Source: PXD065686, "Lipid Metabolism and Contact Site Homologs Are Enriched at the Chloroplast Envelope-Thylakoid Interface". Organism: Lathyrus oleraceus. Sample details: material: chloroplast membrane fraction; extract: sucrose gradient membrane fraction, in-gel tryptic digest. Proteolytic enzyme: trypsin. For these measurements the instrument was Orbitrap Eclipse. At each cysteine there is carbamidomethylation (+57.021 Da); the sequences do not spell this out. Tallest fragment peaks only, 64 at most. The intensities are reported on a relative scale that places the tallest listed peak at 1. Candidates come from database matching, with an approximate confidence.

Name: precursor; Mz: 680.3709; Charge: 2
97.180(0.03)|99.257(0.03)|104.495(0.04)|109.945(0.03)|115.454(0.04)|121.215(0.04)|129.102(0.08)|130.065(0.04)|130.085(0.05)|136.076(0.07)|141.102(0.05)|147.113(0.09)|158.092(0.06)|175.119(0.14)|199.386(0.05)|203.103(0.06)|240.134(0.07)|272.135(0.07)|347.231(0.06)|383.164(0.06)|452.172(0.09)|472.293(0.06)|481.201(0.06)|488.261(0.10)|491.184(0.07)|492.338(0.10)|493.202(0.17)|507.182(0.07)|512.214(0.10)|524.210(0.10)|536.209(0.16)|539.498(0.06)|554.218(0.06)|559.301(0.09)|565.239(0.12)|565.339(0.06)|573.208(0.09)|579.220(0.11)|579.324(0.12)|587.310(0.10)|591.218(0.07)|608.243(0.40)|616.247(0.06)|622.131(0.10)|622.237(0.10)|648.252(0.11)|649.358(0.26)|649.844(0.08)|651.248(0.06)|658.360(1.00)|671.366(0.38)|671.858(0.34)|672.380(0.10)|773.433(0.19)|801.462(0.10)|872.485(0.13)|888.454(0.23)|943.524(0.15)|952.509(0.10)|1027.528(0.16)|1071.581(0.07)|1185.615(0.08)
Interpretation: TTIRDTLAAQNR (0.99)
Chemical formula: C55H98N20O20
Precursor mass error: +0.5 ppm
Source protein: ABC transporter G member 7 (KIW84_065945, A0A9D5A819)
Position in protein: 759-770
Taxon: Pisum sativum
Precursor neutral mass: 1358.727 Da
Order not fixed by the main ion series: I3-R4
What each peak is:
- y1, 175.12
- y4, 488.26
- y5, 559.30
- y6, 672.38
- y7, 773.43
- y8, 888.45
- y10²⁺, 579.32
- b2, 203.10
- b4, 472.29
- b5, 587.31
- b8, 872.49
- b9, 943.52
- b10, 1071.58
- b11, 1185.62
- y1-NH3, 158.09
- y2-NH3, 272.14
- y9-NH3, 1027.53
- prec-H2O²⁺, 671.37
- prec-NH3²⁺, 671.86